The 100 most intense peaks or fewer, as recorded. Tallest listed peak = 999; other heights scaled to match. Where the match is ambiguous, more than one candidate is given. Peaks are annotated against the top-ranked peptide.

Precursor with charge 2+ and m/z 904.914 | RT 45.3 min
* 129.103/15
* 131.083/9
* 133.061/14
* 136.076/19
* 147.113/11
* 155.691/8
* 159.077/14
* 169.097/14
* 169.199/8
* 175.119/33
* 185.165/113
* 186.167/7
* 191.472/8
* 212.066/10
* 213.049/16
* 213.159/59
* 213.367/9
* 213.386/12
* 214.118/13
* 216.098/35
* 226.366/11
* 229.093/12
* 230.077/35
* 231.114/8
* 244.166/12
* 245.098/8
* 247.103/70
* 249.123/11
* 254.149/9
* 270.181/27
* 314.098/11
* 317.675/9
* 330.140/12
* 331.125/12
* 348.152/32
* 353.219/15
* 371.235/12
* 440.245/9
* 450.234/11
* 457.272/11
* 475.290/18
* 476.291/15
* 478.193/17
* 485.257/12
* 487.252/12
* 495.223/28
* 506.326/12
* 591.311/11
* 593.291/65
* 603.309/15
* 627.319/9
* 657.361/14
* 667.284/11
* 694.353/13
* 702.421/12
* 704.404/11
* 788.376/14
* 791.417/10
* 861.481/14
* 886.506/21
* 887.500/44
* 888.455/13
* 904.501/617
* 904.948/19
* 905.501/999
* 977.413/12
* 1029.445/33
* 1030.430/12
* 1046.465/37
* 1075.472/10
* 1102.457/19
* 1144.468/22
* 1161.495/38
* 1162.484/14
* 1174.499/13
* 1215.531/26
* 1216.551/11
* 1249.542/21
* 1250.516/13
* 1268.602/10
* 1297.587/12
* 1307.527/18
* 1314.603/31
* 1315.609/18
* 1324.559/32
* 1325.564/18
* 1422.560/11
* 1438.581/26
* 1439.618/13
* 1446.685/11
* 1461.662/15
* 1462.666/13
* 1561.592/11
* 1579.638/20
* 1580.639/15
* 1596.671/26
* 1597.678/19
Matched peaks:
m/z 133.061: y1+ +N
m/z 247.103: y2+ +N
m/z 348.152: y3+ +T
m/z 495.223: y4+ +F
m/z 788.376: y7+ +HGV
m/z 1046.465: y10+ +GSN
m/z 1161.495: y11+ +D
m/z 1324.559: y12+ +Y
m/z 1438.581: y13+ +N
m/z 1596.671: y15+ +GT
m/z 213.159: b2+ +VL
m/z 270.181: b3+ +G
m/z 371.235: b4+ +T
m/z 1215.531: b12+
m/z 1314.603: b13+ +V
m/z 1461.662: b14+ +F
m/z 229.093: y2-H2O+
m/z 230.077: y2-NH3+
m/z 330.140: y3-H2O+
m/z 331.125: y3-NH3+
m/z 478.193: y4-NH3+
m/z 1029.445: y10-NH3+
m/z 1144.468: y11-NH3+
m/z 1307.527: y12-NH3+
m/z 1579.638: y15-NH3+
m/z 353.219: b4-H2O+
m/z 1297.587: b13-NH3+
m/z 185.165: a2+
m/z 131.083: internal-GT-CO
m/z 159.077: internal-GT
m/z 216.098: internal-TN
m/z 231.114: internal-FT-H2O
m/z 249.123: internal-FT
m/z 136.076: imm(Y)
m/z 186.167: a2+ iso1
m/z 1315.609: b13+ iso1
m/z 1325.564: y12+ iso1
m/z 1462.666: b14+ iso1
m/z 1580.639: y15-NH3+ iso1
m/z 1597.678: y15+ iso1
First choice: VLGTNYDGSNHGVFTNN, probability 0.99
Modified residues: none
Formula: C77H113N23O28
Share of listed intensity explained: 29%
Bonds covered: 12 of 16
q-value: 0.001
Measured neutral mass: 1807.813 Da
Termini: one end was not made by the enzyme
Order not fixed by the main ion series: V1-L2, G8-N10, H11-G12

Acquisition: This one is from Maribacter sp. MAR_2009_72. Experimental condition: strain: MAR_2009_72 (DSM 29384); material: cells; medium: HaHa_100V with 0.3 g/L casamino acids; treatment: galactose; dose: 2 g/L; time: harvest at OD600 0.25. Cleavage enzyme: trypsin. The measurements used Q Exactive HF as the mass spectrometer and HCD for fragmentation.